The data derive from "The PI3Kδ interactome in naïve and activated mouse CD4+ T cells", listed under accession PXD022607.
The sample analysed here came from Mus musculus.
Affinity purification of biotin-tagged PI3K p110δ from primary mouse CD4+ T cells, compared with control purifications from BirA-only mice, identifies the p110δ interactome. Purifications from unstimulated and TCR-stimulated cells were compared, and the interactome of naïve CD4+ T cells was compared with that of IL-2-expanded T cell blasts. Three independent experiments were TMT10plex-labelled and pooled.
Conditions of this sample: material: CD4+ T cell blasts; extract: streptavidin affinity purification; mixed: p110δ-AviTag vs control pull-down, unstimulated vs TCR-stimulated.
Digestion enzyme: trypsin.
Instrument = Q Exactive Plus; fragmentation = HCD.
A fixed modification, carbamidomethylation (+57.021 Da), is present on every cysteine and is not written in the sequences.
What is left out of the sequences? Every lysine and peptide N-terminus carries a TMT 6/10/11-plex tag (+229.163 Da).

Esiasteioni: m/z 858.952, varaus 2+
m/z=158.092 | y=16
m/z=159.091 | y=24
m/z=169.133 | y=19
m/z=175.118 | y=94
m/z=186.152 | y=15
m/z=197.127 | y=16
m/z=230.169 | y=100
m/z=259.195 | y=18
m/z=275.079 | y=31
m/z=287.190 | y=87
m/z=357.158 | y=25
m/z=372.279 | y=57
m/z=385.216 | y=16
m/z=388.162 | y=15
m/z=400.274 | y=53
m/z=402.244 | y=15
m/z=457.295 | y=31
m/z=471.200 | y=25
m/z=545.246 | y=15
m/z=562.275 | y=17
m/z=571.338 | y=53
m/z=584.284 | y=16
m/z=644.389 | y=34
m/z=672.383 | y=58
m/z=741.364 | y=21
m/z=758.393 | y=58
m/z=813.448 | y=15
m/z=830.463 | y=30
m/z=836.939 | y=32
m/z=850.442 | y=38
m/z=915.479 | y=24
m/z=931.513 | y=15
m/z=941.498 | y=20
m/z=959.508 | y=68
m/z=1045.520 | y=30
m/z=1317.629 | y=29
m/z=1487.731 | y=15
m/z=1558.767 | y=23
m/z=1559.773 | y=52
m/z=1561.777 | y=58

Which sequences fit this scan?
GLGNTWTPVCNIR [firm, 99%]

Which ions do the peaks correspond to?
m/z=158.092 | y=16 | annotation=y1-NH3+
m/z=159.091 | y=24 | annotation=imm W
m/z=169.133 | y=19 | annotation=internal-PV-CO
m/z=175.118 | y=94 | annotation=y1+
m/z=186.152 | y=15 | annotation=?
m/z=197.127 | y=16 | annotation=internal-PV
m/z=230.169 | y=100 | annotation=tag ion
m/z=259.195 | y=18 | annotation=a1+
m/z=275.079 | y=31 | annotation=internal-CN
m/z=287.190 | y=87 | annotation=b1+
m/z=357.158 | y=25 | annotation=internal-PVC
m/z=372.279 | y=57 | annotation=a2+
m/z=385.216 | y=16 | annotation=y3-NH3+
m/z=388.162 | y=15 | annotation=internal-CNI
m/z=400.274 | y=53 | annotation=b2+
m/z=402.244 | y=15 | annotation=y3+
m/z=457.295 | y=31 | annotation=b3+
m/z=471.200 | y=25 | annotation=internal-PVCN
m/z=545.246 | y=15 | annotation=y4-NH3+
m/z=562.275 | y=17 | annotation=y4+
m/z=571.338 | y=53 | annotation=b4+
m/z=584.284 | y=16 | annotation=internal-PVCNI
m/z=644.389 | y=34 | annotation=a5+
m/z=672.383 | y=58 | annotation=b5+
m/z=741.364 | y=21 | annotation=y6-NH3+
m/z=758.393 | y=58 | annotation=y6+
m/z=813.448 | y=15 | annotation=?
m/z=830.463 | y=30 | annotation=?
m/z=836.939 | y=32 | annotation=?
m/z=850.442 | y=38 | annotation=parent-NH3++
m/z=915.479 | y=24 | annotation=?
m/z=931.513 | y=15 | annotation=a7+
m/z=941.498 | y=20 | annotation=b7-H2O+
m/z=959.508 | y=68 | annotation=b7+
m/z=1045.520 | y=30 | annotation=y8+
m/z=1317.629 | y=29 | annotation=y11+
m/z=1487.731 | y=15 | annotation=?
m/z=1558.767 | y=23 | annotation=?
m/z=1559.773 | y=52 | annotation=?
m/z=1561.777 | y=58 | annotation=?